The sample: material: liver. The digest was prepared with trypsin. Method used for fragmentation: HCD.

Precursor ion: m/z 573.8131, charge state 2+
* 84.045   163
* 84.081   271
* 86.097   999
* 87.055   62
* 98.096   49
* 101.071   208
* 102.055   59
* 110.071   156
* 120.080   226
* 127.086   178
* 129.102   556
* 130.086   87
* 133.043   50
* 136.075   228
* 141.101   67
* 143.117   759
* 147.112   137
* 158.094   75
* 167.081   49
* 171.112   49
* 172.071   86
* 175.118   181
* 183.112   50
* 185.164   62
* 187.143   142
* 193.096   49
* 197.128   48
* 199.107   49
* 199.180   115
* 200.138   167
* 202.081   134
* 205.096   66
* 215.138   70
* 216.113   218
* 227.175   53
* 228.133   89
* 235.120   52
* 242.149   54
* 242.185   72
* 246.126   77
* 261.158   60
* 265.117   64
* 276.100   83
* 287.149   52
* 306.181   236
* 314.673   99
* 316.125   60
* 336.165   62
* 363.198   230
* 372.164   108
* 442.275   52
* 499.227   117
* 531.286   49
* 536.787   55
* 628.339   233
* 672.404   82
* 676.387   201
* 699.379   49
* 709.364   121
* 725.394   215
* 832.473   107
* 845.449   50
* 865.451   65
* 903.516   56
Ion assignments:
175.118: y1
442.275: y4
676.387: y6
832.473: y8
903.516: y9
372.164: b3
158.094: y1-NH3
216.113: a1
287.149: a2
110.071: imm H
Possible sequences:
1. [Carbamidomethyl]-WAGVPHAPVR, 0.40